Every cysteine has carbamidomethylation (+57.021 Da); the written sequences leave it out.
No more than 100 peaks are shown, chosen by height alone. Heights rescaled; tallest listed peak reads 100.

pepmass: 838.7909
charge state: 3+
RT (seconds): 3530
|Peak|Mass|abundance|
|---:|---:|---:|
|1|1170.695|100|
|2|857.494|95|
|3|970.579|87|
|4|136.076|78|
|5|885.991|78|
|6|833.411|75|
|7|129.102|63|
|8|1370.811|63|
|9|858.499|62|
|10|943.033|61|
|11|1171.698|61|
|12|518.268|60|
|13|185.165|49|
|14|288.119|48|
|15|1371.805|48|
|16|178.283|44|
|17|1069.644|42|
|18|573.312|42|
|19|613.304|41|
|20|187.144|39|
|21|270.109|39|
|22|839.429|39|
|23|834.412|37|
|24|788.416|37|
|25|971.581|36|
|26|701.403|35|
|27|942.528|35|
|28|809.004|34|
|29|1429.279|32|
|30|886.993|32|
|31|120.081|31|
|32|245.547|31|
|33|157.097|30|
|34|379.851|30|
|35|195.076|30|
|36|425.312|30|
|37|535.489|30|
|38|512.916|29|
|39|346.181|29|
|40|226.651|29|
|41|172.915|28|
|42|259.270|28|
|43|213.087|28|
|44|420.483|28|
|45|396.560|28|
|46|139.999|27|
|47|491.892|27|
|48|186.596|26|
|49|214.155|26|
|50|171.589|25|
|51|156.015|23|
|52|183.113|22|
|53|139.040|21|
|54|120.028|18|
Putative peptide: VGETLMIGDEVTVTVLGVKGNQVR (confidence 90%)
Calculated mass: 2513.3523 Da | Precursor mass error: -0.6 ppm | Share of listed intensity explained: 49% | From protein: Translational regulator CsrA (csrA, P69915) | Order not fixed by the main ion series: V1-G2, E3-M6, G8-V11, T12-V13, G17-V18, G20-R24
Fragment assignments: 129.102 a2+, 157.097 b2+, 270.109 internal-GET-H2O, 288.119 internal-GET, 346.181 internal-TLM, 573.312 y5+, 613.304 b6-H2O+, 701.403 y6+, 857.494 y8+, 858.499 y8+ 13C, 885.991 y17++, 942.528 y18++, 943.033 y18++ 13C, 970.579 y9+, 971.581 y9+ 13C, 1069.644 y10+, 1170.695 y11+, 1171.698 y11+ 13C, 1370.811 y13+, 1371.805 y13+ 13C

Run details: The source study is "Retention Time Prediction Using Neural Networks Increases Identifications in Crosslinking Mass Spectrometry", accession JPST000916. Taxonomy: Escherichia coli. Sample details: material: Fanconi anaemia monoubiquitin ligase complex; extract: SCX fractionation; fraction: SCX 25 to 28. Cleavage enzyme: trypsin. The measurements were made on Q Exactive.